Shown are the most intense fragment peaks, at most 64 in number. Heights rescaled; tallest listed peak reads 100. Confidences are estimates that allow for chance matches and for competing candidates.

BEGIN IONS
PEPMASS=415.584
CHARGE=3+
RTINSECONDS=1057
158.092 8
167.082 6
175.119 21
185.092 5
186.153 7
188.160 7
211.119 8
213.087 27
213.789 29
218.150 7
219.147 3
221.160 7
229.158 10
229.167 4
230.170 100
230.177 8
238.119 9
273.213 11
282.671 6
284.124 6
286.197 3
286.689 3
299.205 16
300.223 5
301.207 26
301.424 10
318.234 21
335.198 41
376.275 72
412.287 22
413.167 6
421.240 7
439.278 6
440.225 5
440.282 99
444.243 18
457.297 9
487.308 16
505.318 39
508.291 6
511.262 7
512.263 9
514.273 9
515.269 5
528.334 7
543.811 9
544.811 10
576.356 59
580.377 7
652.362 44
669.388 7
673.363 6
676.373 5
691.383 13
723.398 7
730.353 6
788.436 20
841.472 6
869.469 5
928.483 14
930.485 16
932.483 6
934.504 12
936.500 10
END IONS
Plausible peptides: {"[+229.1629]-ARPDAEK[+229.1629]": "99%"}
Mods: a TMT 6/10/11-plex tag on the N-terminus and a TMT 6/10/11-plex tag on K7; Formula: C48[13C]8H95N13[15N]2O16; Bond coverage: 6 of 6; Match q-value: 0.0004; Neutral mass: 1243.730 Da; Order not fixed by the main ion series: none
Fragment ions: 185.092 (int(PD-CO)) | 213.087 (int(PD)) | 229.158 (b2++) | 230.170 (tag ion) | 273.213 (a1) | 284.124 (int(PDA)) | 301.207 (b1) | 335.198 (b4++) | 376.275 (y1) | 413.167 (int(PDAE)) | 440.225 (int(RPDA)) | 440.282 (b2-NH3) | 487.308 (y2-H2O) | 505.318 (y2) | 576.356 (y3) | 652.362 (b4-NH3) | 669.388 (b4) | 691.383 (y4) | 723.398 (b5-NH3) | 788.436 (y5) | 841.472 (a6) | 869.469 (b6)

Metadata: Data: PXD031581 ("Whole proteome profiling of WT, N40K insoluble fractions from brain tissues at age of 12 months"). The sample material stems from Mus musculus. Experimental condition: run type: fraction series; material: hippocampus; time: 12 months of age; extract: RIPA-insoluble fraction (8 M urea, 2% SDS); tmt mix: wild type and N40K transgenic; fraction: 33. Protein digestion was performed with trypsin. Spectra were recorded on Q Exactive HF using HCD fragmentation.